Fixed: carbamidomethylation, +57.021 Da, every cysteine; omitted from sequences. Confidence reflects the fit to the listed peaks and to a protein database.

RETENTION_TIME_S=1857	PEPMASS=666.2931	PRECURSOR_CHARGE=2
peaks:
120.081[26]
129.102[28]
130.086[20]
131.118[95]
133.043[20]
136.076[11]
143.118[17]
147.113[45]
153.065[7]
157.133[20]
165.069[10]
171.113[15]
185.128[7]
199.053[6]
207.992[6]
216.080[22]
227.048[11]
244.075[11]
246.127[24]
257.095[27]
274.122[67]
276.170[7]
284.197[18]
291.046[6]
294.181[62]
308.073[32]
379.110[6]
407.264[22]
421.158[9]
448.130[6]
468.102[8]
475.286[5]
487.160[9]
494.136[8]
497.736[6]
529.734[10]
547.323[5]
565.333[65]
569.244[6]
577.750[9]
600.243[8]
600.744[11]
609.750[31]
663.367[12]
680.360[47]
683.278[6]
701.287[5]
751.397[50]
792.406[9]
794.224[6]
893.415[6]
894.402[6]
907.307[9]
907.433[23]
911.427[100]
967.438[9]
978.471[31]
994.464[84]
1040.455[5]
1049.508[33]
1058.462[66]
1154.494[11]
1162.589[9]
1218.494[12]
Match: LCM[Oxidation]CADGTLFK
Chance of being right: 0.99
Mods: oxidation on M3 | Theoretical neutral mass: 1330.5720 Da | Precursor error: -0.2 ppm | Organism: Homo sapiens | Neutral mass: 1330.572 Da
Fragment ions: 147.113 (y1); 294.181 (y2); 407.264 (y3); 565.333 (y5); 680.360 (y6); 751.397 (y7); 911.427 (y8); 1058.462 (y9); 529.734 (y9++); 1218.494 (y10); 609.750 (y10++); 274.122 (b2); 421.158 (b3); 129.102 (y1-H2O); 130.086 (y1-NH3); 276.170 (y2-H2O); 547.323 (y5-H2O); 893.415 (y8-H2O); 894.402 (y8-NH3); 994.464 (y9-CH4SO); 1040.455 (y9-H2O); 497.736 (y9-CH4SO++); 1154.494 (y10-CH4SO); 577.750 (y10-CH4SO++); 600.744 (y10-H2O++); 907.307 (b8-H2O); 246.127 (a2); 308.073 (internal CM[Oxidation]); 379.110 (internal M[Oxidation]CA); 468.102 (internal CM[Oxidation]C); 494.136 (internal M[Oxidation]CAD); 120.081 (imm(F)); 133.043 (imm(C(cam)))
Likely co-fragmented peptide: GILAADESTGSIAK/2 at m/z 666.85, with 171.113 (b2); 284.197 (b3); 475.286 (y5); 663.367 (y7); 792.406 (y8); 907.433 (y9); 978.471 (y10); 1049.508 (y11); 1162.589 (y12)

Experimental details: The analysed material came from Homo sapiens. Enzymatic digestion was performed using trypsin. For these measurements the instrument was Q Exactive and fragmentation was done by HCD.